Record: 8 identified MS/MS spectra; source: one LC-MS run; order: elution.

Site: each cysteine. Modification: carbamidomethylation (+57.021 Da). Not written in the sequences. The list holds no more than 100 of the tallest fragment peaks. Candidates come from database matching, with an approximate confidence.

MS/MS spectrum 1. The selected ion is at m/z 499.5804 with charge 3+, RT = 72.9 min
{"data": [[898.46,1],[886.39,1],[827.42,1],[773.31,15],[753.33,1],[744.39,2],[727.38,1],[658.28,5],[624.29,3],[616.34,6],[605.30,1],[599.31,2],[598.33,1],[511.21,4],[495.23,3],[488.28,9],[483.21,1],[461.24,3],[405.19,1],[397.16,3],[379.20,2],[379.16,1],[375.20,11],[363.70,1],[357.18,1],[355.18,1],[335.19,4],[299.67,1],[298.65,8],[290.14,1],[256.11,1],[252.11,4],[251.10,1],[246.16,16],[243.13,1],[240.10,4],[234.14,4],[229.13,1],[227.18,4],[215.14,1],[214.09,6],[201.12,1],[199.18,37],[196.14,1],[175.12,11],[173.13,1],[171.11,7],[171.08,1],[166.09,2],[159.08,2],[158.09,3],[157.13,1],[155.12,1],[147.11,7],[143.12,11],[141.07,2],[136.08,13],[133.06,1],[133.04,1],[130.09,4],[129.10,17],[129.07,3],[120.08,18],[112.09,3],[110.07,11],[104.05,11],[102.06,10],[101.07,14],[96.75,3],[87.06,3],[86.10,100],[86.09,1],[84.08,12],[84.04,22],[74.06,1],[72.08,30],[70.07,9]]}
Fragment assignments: 84.04 E-18 immonium | 86.10 L/I immonium | 87.06 N immonium | 101.07 Q immonium | 102.06 E immonium | 104.05 M immonium | 110.07 H immonium | 112.09 R-17 immonium | 158.09 y1-17 | 175.12 y1 | 229.13 y2-17 | 246.16 y2 | 256.11 b4^2 | 299.67 y5-18^2 | 357.18 y3-18 | 363.70 y6-18^2 | 375.20 y3 | 379.16 b3-18 | 397.16 b3 | 483.21 a4 | 488.28 y4 | 511.21 b4 | 598.33 y5-18 | 599.31 y5-17 | 616.34 y5 | 624.29 b5 | 727.38 y6-17 | 744.39 y6 | 753.33 b6
Top candidate: MQHNLEQQIEAR
Probability: 0.99
Also possible: nothing close
Monoisotopic mass: 1495.7202 Da
Intensity explained: 49%
Precursor neutral mass: 1495.719 Da
Order taken from the database: M1-H3
Further peaks fit a co-eluting peptide: LIDYCTSK/2 at m/z 500.24, with 147.11 y1 | 227.18 b2 | 234.14 y2 | 335.19 y3 | 658.28 y5 | 773.31 y6 | 886.39 y7

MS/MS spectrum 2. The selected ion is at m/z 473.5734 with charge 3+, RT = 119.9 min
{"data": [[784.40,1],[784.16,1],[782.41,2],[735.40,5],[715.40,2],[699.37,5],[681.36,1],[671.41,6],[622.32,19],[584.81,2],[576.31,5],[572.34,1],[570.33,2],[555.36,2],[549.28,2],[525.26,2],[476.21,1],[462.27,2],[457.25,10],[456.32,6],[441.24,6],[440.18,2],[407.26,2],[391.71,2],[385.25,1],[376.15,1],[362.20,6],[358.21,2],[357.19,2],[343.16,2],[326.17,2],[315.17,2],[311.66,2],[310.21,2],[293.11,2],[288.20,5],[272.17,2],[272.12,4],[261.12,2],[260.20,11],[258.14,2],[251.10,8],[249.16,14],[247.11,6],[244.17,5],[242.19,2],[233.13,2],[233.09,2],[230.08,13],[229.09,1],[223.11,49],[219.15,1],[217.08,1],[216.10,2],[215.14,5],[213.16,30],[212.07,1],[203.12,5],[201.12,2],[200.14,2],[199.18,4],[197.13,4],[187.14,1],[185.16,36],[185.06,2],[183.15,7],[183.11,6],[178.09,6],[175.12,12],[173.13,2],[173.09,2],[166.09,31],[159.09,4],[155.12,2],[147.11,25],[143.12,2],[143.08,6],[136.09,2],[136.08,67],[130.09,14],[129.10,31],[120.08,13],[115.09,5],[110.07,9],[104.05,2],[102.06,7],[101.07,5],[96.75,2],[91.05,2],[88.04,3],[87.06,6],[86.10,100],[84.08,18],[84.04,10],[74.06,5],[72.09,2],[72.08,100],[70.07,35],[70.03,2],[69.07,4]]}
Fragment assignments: 84.04 E-18 immonium | 86.10 L/I immonium | 87.06 N immonium | 102.06 E immonium | 110.07 H immonium | 136.08 Y immonium | 175.12 y1 | 223.11 a2 | 233.09 b2-18 | 251.10 b2 | 272.12 int AAE | 315.17 int NIS | 357.19 y6^2 | 462.27 y4 | 549.28 y10^2 | 576.31 y5 | 584.81 y11^2 | 784.40 y7
Top candidate: SYAAEIAHNISSR
Probability: 0.98
Also possible: nothing close
Monoisotopic mass: 1417.6950 Da
Intensity explained: 32%
Precursor neutral mass: 1417.698 Da
Order taken from the database: S1-Y2, A4-I6, I10-S12
Further peaks fit a co-eluting peptide: VM(ox)EYFIK/2 at m/z 473.24, with 147.11 y1 | 247.11 b2 | 260.20 y2 | 376.15 b3 | 407.26 y3 | 570.33 y4 | 699.37 y5

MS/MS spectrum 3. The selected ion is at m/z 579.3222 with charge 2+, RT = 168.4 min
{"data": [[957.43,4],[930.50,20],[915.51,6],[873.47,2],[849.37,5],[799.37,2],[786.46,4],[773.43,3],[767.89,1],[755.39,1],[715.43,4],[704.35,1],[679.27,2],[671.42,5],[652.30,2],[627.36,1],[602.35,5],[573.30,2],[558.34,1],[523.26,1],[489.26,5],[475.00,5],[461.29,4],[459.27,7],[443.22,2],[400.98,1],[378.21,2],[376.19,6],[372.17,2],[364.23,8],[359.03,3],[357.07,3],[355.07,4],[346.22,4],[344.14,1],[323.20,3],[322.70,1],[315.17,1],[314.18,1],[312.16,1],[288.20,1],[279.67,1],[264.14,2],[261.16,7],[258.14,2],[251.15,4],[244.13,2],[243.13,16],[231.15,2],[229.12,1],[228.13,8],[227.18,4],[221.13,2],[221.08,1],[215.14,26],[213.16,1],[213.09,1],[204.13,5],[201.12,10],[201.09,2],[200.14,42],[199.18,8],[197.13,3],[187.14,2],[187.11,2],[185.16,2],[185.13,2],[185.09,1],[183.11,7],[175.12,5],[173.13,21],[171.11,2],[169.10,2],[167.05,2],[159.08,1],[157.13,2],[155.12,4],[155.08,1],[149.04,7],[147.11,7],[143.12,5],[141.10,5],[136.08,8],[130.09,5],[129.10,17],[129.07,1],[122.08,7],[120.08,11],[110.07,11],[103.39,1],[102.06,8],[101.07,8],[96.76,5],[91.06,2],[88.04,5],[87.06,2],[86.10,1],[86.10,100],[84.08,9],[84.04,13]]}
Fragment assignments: 84.04 E-18 immonium | 84.08 K-17 immonium | 86.10 L/I immonium | 87.06 N immonium | 88.04 D immonium | 102.06 E immonium | 129.10 y1-18 | 130.09 y1-17 | 147.11 y1 | 215.14 a2 | 243.13 b2 | 244.13 y2-17 | 261.16 y2 | 372.17 b3 | 376.19 y3 | 443.22 b4 | 489.26 y4 | 602.35 y5 | 715.43 y6 | 786.46 y7 | 915.51 y8
Top candidate: LEEALILDNK
Probability: 0.99
Also possible: nothing close
Monoisotopic mass: 1156.6340 Da
Intensity explained: 43%
Precursor neutral mass: 1156.630 Da
Order taken from the database: L1-E2

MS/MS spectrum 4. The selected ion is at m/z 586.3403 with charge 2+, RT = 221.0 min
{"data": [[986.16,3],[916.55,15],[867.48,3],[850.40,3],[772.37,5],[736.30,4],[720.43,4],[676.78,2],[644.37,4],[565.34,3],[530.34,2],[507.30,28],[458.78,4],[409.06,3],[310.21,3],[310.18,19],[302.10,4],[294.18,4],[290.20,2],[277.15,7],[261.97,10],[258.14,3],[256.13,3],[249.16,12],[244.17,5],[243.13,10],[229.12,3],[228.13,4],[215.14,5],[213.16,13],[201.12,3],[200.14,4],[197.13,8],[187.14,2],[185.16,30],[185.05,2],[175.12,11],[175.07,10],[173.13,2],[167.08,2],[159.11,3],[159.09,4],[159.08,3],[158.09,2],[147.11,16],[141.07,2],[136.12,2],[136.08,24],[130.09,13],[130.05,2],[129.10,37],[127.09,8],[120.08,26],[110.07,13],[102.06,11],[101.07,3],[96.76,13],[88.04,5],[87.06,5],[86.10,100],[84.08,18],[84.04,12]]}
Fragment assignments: 84.04 E-18 immonium | 84.08 K-17 immonium | 86.10 L/I immonium | 102.06 E immonium | 120.08 F immonium | 129.10 y1-18 | 130.09 y1-17 | 141.07 b2-18 | 147.11 y1 | 159.08 b2 | 228.13 a3 | 256.13 b3 | 258.14 y2-18 | 294.18 int PPV | 458.78 y8^2 | 507.30 y9^2 | 565.34 b6 | 720.43 y6 | 916.55 y8
Top candidate: TGPPVLIFAEK
Probability: 0.98
Also possible: nothing close
Monoisotopic mass: 1170.6649 Da
Intensity explained: 52%
Precursor neutral mass: 1170.666 Da
Order taken from the database: T1-G2, P4-V5, I7-E10

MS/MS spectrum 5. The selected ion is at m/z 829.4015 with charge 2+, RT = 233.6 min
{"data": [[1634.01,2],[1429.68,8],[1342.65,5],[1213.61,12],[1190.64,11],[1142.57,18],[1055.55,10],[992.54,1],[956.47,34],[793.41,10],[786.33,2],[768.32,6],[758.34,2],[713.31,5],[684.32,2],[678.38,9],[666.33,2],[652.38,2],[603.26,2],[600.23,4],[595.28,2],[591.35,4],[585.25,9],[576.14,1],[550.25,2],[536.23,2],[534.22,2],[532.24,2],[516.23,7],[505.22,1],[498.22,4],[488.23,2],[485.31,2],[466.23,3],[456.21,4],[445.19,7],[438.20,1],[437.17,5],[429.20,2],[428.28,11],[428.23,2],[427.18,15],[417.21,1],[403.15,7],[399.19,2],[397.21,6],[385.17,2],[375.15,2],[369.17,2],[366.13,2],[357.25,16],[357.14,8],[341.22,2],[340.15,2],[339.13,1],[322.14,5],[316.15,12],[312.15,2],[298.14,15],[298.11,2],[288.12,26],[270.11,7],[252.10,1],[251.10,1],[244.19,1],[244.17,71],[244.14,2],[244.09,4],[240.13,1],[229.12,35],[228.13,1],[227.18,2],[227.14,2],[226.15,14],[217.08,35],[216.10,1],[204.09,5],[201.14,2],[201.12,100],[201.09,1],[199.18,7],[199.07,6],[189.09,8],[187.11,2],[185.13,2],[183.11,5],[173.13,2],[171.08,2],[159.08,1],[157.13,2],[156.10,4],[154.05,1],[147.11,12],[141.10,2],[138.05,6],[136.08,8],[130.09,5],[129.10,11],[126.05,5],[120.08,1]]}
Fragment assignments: 129.10 y1-18 | 130.09 y1-17 | 136.08 Y immonium | 147.11 y1 | 157.13 int AL-28 | 159.08 int AS | 185.13 int AL | 187.11 int SV | 189.09 int SE-28 | 199.07 int SE-18 | 201.09 int EA | 201.12 a2 | 217.08 int SE | 226.15 y2-18 | 227.14 y2-17 | 229.12 b2 | 244.17 y2 | 251.10 int SY | 270.11 int SEA-18 | 288.12 int SEA | 298.14 b3-18 | 316.15 b3 | 322.14 int SYA | 357.25 y3 | 366.13 int YDS | 375.15 int SEAS | 397.21 y7^2 | 427.18 b4-18 | 428.28 y4 | 437.17 int DSYA | 445.19 b4 | 488.23 a5 | 498.22 b5-18 | 516.23 b5 | 585.25 b6-18 | 591.35 y5 | 603.26 b6 | 678.38 y6 | 684.32 b7-18 | 793.41 y7 | 956.47 y8 | 1055.55 y9 | 1142.57 y10 | 1213.61 y11 | 1342.65 y12 | 1429.68 y13
Top candidate: DISEASVYDSYALPK
Probability: 0.99
Also possible: nothing close
Monoisotopic mass: 1656.7883 Da
Intensity explained: 79%
Precursor neutral mass: 1656.788 Da
Order taken from the database: D1-I2

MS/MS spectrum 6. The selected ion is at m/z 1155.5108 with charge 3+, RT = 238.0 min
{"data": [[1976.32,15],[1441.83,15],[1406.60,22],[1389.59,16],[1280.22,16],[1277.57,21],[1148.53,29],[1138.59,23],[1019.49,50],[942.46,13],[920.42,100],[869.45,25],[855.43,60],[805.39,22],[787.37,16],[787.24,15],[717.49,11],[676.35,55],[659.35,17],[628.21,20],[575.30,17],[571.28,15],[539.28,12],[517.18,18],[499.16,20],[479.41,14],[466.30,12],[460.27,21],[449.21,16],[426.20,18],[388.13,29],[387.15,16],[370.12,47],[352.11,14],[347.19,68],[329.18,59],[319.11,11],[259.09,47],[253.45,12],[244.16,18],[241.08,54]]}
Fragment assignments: 241.08 int EE-18 | 259.09 int EE | 329.18 y3-18 | 347.19 y3 | 370.12 int EEE-18 | 387.15 int QEE | 388.13 int EEE | 460.27 y4 | 517.18 int EEEE | 571.28 b7 | 575.30 y5 | 676.35 y6 | 805.39 y7 | 855.43 b10 | 920.42 y8 | 942.46 b11 | 1019.49 y9 | 1138.59 b13-18 | 1148.53 y10 | 1277.57 y11 | 1389.59 y12-17 | 1406.60 y12
Top candidate: TAAAGQAANVSTIQEEEEEEEEEVDETDIEAK
Probability: 0.90
Also possible: nothing close
Monoisotopic mass: 3463.5122 Da
Intensity explained: 73%
Precursor neutral mass: 3463.511 Da
Order taken from the database: T1-A7, A8-V10, T12-E20, E30-K32

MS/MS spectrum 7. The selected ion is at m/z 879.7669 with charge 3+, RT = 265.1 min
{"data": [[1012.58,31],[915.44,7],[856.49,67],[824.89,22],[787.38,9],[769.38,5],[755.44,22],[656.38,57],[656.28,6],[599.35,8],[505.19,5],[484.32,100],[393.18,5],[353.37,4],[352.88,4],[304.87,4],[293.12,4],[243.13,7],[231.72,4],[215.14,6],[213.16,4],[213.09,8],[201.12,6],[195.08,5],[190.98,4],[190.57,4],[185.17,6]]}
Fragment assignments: 185.17 int VL-28 | 201.12 int VT | 213.09 int DP | 213.16 int VL | 215.14 a2 | 243.13 b2 | 484.32 y4 | 599.35 y5 | 656.28 b7-18 | 656.38 y6 | 755.44 y7 | 769.38 b8-18 | 787.38 b8 | 856.49 y8 | 915.44 b9 | 1012.58 y10
Top candidate: LEGDSATIQTYEETSGVTVGDPVLR
Probability: 0.90
Also possible: nothing close
Monoisotopic mass: 2636.2817 Da
Intensity explained: 84%
Precursor neutral mass: 2636.279 Da
Order taken from the database: L1-E2, G3-I8, T10-S15, G16-V17, P22-R25

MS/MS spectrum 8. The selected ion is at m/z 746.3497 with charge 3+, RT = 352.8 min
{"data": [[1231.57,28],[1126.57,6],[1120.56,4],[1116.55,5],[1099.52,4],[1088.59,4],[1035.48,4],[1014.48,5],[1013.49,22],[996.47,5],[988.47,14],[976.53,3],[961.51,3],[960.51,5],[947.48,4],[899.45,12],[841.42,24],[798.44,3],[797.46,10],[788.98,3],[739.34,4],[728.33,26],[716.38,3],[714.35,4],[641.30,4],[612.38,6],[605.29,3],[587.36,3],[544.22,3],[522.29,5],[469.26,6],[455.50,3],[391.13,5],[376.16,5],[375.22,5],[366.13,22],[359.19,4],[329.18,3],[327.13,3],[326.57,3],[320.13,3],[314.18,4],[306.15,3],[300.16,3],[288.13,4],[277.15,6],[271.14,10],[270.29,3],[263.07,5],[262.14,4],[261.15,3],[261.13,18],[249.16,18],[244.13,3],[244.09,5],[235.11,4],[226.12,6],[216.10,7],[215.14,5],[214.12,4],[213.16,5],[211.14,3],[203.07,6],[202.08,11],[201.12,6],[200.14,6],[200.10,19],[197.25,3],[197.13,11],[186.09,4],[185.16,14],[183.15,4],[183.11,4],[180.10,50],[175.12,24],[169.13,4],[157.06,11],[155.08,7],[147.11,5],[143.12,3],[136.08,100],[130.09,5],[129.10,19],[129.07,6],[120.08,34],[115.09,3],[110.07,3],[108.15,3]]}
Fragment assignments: 110.07 H immonium | 120.08 F immonium | 129.10 y1-18 | 130.09 y1-17 | 147.11 y1 | 180.10 y3^2 | 202.08 b2 | 244.13 y2-18 | 262.14 y2 | 359.19 y3 | 739.34 y7 | 988.47 b19^2
Top candidate: NSDLGTFLFTSESVGEGHPDK
Probability: 0.90
Also possible: nothing close
Monoisotopic mass: 2236.0284 Da
Intensity explained: 20%
Precursor neutral mass: 2236.027 Da
Order taken from the database: N1-S2, D3-V14, G15-H18

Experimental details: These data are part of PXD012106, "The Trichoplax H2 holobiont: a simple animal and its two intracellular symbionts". The sample is from Trichoplax sp. H2. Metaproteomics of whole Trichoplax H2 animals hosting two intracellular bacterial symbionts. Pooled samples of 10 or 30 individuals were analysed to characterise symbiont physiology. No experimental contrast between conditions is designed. Sample details: material: whole animals. The protein sample was treated with trypsin for digestion. Recorded with HCD fragmentation (instrument: Q Exactive).